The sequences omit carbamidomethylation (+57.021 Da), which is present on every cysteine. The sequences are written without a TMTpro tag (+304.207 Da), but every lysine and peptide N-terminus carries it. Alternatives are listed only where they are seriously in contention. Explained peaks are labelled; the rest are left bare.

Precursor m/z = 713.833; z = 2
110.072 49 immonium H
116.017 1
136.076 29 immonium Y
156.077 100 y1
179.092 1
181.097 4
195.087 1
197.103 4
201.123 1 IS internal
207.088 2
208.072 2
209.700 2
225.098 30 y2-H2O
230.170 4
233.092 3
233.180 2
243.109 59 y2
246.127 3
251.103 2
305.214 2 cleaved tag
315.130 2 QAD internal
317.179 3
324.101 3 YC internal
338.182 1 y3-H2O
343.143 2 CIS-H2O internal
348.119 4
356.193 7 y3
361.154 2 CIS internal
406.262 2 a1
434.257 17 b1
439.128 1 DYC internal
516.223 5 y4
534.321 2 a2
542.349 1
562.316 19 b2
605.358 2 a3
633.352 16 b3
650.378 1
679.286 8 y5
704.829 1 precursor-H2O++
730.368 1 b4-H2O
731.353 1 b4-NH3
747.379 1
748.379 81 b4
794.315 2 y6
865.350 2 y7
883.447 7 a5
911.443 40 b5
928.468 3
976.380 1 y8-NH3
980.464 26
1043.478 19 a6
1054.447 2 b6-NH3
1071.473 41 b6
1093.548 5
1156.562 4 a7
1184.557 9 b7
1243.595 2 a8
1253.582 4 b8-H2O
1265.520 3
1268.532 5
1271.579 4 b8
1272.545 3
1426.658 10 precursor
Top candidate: EQADYCISH (confidence 99%)
PTMs: only the fixed ones; Elemental formula: C54[13C]7H92N14[15N]2O21S; Matched intensity: 87%; Bonds covered: 8 of 8; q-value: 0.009; Taxon: Python bivittatus; Order not shown by the fragments: none

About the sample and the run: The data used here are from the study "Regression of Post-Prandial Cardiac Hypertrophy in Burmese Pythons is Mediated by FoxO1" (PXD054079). Taxonomy: Python bivittatus. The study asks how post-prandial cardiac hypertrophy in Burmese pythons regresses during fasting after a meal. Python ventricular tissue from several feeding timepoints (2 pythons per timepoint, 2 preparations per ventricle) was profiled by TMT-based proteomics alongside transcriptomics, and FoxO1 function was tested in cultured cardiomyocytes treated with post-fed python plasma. Conditions of this sample: material: heart ventricle tissue; mixed: pooled feeding timepoints (TMT multiplex). The proteins were cleaved with trypsin. Tandem mass spectra were obtained on Q Exactive HF-X. Fragment peaks have been charge-reduced to 1+ wherever their charge could be determined.